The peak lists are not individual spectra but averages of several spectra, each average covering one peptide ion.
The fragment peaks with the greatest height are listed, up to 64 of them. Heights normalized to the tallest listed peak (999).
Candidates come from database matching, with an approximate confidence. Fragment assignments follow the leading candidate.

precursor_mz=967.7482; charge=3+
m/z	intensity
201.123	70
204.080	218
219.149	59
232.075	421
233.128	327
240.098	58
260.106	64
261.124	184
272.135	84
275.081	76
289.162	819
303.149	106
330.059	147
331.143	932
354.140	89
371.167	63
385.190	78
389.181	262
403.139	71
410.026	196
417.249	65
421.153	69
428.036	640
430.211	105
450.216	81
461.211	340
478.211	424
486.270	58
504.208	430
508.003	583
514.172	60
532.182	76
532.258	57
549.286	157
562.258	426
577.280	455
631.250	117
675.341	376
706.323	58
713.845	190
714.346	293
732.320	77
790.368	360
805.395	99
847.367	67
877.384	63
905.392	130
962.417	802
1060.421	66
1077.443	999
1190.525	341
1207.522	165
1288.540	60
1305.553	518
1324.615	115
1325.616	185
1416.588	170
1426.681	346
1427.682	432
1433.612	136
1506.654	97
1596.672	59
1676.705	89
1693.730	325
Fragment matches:
y10 1077.443
b3 331.143
y2 289.162
y9 962.417
b11 1305.553
b5 577.280
internal PYQD 504.208
y5 562.258
b4 478.211
b2 232.075
y6 675.341
y7 790.368
y11 1190.525
y4 461.211
internal PY-CO 233.128
y15 1693.730
internal PYQ 389.181
a2 204.080
internal PY 261.124
y13-NH3 1416.588
a5 549.286
y13 1433.612
y8 905.392
a3 303.149
b7 805.395
y15-NH3 1676.705
y2-NH3 272.135
a4 450.216
internal PYQDID 732.320
internal C[Carbamidomethyl]PY 421.153
y15(2+) 847.367
y10-NH3 1060.421
internal AVFV 417.249
b11-NH3 1288.540
b13 1596.672
Top candidate: C[Carbamidomethyl]AVFVVEQN[Deamidated]C[Carbamidomethyl]PYQDIDGDDLTGDNR
Confidence in the match: very strong, 98%
Modified residues: carbamidomethylation on C1, deamidation on N9 and carbamidomethylation on C10; Elemental formula: C120H181N33O47S2; Theoretical neutral mass: 2900.2229 Da; Intensity explained: 69%; Bond coverage: 18 of 24; Order not shown by the fragments: C1-A2, V6-E7, Q8-C10, G22-D23, N24-R25

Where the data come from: In terms of species, the sample is from Escherichia coli. Fragment ions were generated by HCD.